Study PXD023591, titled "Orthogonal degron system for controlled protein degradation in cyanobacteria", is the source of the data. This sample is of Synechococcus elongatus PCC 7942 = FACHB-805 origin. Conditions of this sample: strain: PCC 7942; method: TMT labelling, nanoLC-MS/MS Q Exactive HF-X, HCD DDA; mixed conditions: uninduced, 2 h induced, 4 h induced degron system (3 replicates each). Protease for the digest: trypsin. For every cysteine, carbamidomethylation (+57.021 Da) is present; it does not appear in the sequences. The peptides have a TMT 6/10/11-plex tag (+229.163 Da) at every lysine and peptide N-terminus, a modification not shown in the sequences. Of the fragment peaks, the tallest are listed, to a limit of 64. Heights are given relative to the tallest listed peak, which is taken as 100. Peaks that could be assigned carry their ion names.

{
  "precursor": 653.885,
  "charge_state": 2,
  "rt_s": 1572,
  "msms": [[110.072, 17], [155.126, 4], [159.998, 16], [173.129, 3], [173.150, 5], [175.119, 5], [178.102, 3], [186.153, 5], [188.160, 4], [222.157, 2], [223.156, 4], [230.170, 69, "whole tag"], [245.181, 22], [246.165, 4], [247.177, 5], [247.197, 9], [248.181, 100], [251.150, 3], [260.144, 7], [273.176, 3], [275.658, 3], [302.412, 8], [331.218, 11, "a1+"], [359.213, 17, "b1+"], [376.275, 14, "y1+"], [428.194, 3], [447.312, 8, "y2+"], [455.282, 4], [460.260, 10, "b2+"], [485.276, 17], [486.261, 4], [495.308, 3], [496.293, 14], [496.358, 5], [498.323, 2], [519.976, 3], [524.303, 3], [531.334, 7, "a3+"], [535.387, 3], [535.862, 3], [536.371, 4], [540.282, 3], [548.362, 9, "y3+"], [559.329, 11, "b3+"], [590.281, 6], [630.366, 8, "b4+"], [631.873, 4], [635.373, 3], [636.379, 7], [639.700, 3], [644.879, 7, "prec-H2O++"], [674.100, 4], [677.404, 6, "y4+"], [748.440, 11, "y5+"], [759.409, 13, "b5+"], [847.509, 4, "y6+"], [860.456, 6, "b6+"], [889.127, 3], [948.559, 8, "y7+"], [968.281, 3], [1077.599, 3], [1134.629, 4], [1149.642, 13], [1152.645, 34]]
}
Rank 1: ETVAETAK
Match confidence: 0.99
Modifications: only the fixed ones | Elemental formula: C51[13C]8H101N11[15N]2O19 | Monoisotopic mass: 1305.7546 Da | Explained intensity: 36% | Backbone bonds with an ion: 7 of 7 | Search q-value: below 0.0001